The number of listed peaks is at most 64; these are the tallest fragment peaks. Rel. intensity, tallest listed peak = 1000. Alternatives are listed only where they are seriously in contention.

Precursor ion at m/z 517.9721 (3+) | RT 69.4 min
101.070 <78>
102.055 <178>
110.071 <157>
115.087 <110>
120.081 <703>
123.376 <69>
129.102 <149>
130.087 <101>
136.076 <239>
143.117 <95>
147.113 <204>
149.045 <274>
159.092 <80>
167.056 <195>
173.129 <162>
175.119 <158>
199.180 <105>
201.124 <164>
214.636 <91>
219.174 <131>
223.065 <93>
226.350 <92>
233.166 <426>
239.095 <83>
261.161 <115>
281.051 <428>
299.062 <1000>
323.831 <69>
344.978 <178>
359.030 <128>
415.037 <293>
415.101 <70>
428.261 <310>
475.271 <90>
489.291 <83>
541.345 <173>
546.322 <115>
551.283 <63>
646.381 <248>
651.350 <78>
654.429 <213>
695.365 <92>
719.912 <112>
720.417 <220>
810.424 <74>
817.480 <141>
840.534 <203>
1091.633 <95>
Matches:
- IFTVNHK[Carboxymethyl]LLPVGR: likely, 75%
Measured neutral mass: 1550.894 Da
Peak labels: 175.119 y1, 428.261 y4, 214.636 y4++, 541.345 y5, 654.429 y6, 840.534 y7, 489.291 y8++, 1091.633 y9, 546.322 y9++, 646.381 y11++, 719.912 y12++, 261.161 b2, 233.166 a2, 110.071 Imm-H, 120.081 Imm-F

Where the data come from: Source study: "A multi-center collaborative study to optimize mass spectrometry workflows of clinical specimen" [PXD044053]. This sample is of Homo sapiens origin. Pooled plasma or CSF digested with lab-specific protocols (in-gel, in-solution, SP3, PreOmics kits; trypsin or LysC-trypsin), iRT peptides spiked; nano/micro-flow LC on Orbitrap (Exploris, Q Exactive HF/HF-X) or timsTOF, DDA and DIA, ten replicates per setup. Digested with trypsin. Precursors were fragmented using HCD.